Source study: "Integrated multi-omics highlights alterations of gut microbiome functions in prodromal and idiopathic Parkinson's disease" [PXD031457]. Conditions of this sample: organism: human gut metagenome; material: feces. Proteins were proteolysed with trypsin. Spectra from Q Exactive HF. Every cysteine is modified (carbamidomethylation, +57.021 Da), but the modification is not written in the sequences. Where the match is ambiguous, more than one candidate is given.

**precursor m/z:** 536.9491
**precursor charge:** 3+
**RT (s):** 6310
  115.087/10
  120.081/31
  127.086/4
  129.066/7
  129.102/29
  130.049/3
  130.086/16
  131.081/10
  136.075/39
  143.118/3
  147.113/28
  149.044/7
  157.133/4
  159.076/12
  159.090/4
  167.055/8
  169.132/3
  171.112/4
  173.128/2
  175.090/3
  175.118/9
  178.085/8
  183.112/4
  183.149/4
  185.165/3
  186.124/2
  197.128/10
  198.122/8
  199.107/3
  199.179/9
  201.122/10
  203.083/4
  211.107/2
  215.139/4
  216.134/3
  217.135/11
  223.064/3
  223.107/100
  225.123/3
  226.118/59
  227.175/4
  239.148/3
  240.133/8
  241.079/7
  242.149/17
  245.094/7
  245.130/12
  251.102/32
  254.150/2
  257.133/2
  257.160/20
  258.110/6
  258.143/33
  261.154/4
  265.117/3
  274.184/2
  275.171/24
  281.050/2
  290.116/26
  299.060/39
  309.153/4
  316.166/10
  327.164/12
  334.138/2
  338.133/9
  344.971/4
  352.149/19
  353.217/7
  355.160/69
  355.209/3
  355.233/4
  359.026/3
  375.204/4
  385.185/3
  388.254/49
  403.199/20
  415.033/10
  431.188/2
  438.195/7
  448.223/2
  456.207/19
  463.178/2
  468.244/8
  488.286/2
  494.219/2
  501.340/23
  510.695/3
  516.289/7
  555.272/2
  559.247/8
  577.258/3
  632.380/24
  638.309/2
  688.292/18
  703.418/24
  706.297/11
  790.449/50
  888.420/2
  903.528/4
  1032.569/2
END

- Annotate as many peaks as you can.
  147.113 y1 +K, 275.171 y2 +Q, 388.254 y3 +L, 501.340 y4 +I, 632.380 y5 +M, 703.418 y6 +A, 790.449 y7 +S, 903.528 y8 +I, 1032.569 y9 +E, 251.102 b2 +SY, 352.149 b3 +T, 577.258 b5 +PQ, 706.297 b6 +E, 129.102 y1-H2O, 130.086 y1-NH3, 257.160 y2-H2O, 258.143 y2-NH3, 334.138 b3-H2O, 431.188 b4-H2O, 559.247 b5-H2O, 688.292 b6-H2O, 888.420 b8-H2O, 223.107 a2, 131.081 int. SA-CO, 159.076 int. SA, 171.112 int. TP-CO, 173.128 int. IS-CO, 175.090 int. AM-CO, 183.112 int. IS-H2O, 198.122 int. PQ-CO, 199.107 int. TP, 199.179 int. IL-CO, 201.122 int. IS, 203.083 int. AM, 217.135 int. MI-CO, 226.118 int. PQ, 227.175 int. IL, 242.149 int. LQ, 245.130 int. MI, 258.110 int. QE, 265.117 int. YT, 290.116 int. SAM, 309.153 int. TPQ-H2O, 316.166 int. AMI, 327.164 int. TPQ, 355.160 int. PQE, 355.233 int. ILQ, 403.199 int. ISAM, 456.207 int. TPQE, 468.244 int. PQEI, 555.272 int. PQEIS, 136.075 imm. Y

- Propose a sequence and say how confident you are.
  {"SYTPQEISAMILQK": "firm, 99%"}

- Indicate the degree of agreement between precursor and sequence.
  Calc. m/z 536.9482, error +1.6 ppm.